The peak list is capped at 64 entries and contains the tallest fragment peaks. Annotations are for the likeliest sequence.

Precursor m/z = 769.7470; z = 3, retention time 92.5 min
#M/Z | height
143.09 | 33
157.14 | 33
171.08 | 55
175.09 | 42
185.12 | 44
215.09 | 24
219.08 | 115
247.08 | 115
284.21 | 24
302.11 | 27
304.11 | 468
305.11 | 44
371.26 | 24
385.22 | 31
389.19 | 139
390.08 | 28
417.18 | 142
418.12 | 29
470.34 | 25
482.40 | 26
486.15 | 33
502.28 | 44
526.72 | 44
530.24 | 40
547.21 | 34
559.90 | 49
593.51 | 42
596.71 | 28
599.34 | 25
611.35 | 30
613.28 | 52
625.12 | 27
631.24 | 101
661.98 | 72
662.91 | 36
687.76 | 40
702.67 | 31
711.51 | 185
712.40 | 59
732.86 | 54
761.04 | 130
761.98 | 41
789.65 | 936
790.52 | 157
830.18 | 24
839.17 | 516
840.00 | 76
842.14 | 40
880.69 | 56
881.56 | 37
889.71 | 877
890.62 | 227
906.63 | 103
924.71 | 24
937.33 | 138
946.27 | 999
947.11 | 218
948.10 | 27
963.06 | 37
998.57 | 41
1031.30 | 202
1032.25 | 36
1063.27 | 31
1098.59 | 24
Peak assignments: 157.14 (y1-H2O); 175.09 (y1); 219.08 (a2); 247.08 (b2); 304.11 (b3); 389.19 (a4); 417.18 (b4); 418.12 (b4 iso1); 530.24 (b5); 611.35 (y10++); 631.24 (y5 or b6); 661.98 (y11++); 711.51 (y12++); 761.04 (y13++); 789.65 (y14++); 839.17 (y15++ or b16++); 889.71 (y16++); 937.33 (y17-H2O++ or y17-NH3++); 946.27 (y17++); 1031.30 (y19++)
Sequence: DMGILTVGVVTKPFAFEGNRR, confident, 99%
Mods: none
Formula: C103H167N29O29S
Theoretical neutral mass: 2306.2205 Da
Mass error: -0.6 ppm
Explained intensity: 71%
Bond coverage: 10 of 20
Residues the ladder does not order: D1-M2, T6-V7, K12-R20

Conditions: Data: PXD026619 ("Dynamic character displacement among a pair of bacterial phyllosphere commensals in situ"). The study's record names Rhizobium sp. Leaf68 and Sphingomonas sp. Leaf257. The protein sample was treated with trypsin for digestion. Note that the data were acquired on Orbitrap Fusion with HCD fragmentation. Expect fragment mass errors of up to 0.5 m/z.